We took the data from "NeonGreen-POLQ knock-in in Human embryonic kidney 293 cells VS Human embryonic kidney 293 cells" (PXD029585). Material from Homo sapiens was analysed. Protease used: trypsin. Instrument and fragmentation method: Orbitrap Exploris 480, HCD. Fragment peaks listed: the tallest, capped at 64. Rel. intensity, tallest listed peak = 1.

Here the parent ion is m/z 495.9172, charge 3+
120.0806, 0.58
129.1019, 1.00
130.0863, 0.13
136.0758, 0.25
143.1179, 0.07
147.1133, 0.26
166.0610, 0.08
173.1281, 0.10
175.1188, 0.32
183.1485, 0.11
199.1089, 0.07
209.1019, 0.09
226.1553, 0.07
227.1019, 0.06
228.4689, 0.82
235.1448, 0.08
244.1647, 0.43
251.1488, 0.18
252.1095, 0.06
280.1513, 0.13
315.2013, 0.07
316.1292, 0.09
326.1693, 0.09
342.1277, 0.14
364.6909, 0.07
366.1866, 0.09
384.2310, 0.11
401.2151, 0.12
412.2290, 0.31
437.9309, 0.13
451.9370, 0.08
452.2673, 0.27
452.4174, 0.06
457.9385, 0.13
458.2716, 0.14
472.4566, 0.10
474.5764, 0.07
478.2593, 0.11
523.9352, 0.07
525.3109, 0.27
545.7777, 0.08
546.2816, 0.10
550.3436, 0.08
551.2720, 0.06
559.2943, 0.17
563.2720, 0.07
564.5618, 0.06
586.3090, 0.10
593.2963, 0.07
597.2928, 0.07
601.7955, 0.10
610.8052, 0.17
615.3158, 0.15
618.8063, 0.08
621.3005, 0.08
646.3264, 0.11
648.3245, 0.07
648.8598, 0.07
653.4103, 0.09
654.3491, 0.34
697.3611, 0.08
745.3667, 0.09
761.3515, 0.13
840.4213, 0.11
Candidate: RPSALEADSPM[Oxidation]APK
Estimated confidence: confident
Mods: oxidation on M11; Theoretical neutral mass: 1484.7293 Da; Matched intensity: 36%; Cleavages seen: 9 of 13; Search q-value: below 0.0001; Taxon: Homo sapiens; Precursor neutral mass: 1484.730 Da; Residues the ladder does not order: R1-A4, P10-M11
Peak annotations: 129.1019 -> y1-H2O+, 130.0863 -> y1-NH3+, 147.1133 -> y1+, 226.1553 -> y2-H2O+, 244.1647 -> y2+, 280.1513 -> y5++, 315.2013 -> y3+, 412.2290 -> b4+, 525.3109 -> b5+, 559.2943 -> y5+, 646.3264 -> y6+, 654.3491 -> b6+, 761.3515 -> y7+, 840.4213 -> b8+